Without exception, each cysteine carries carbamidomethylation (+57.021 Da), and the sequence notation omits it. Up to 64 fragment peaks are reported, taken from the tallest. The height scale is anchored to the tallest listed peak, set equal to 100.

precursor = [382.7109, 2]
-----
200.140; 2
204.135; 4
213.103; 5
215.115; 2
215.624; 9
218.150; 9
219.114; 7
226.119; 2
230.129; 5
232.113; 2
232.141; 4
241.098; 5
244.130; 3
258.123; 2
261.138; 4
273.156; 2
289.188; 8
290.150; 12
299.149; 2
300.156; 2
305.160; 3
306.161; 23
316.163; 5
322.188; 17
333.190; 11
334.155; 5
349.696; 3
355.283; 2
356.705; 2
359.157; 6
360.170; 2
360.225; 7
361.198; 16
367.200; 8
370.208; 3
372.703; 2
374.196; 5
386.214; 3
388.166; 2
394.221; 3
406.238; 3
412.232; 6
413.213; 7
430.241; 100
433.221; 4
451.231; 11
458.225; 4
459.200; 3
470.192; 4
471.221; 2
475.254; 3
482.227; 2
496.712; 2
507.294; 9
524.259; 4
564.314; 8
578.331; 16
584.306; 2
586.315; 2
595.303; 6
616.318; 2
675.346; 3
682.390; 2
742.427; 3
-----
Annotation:
578.331,y6
507.294,y5
218.150,y2
289.188,y3
360.225,y4
374.196,precursor-NH3++
230.129,a2
458.225,b4-H2O
258.123,b2
200.140,y2-H2O
Top candidate: WAFAAAK, probability 0.99
PTMs: none
Molecular formula: C38H53N9O8
Mass error: +7.2 ppm
Intensity explained: 16%
Cleavages seen: 5 of 6
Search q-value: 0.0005
Precursor neutral mass: 763.407 Da
Residues the ladder does not order: A6-K7

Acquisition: The specimen is from Galleria mellonella. Experimental condition: material: saliva; time: larva; medium: beeswax. Digestion: trypsin. Measurements were performed with Q Exactive HF as the instrument.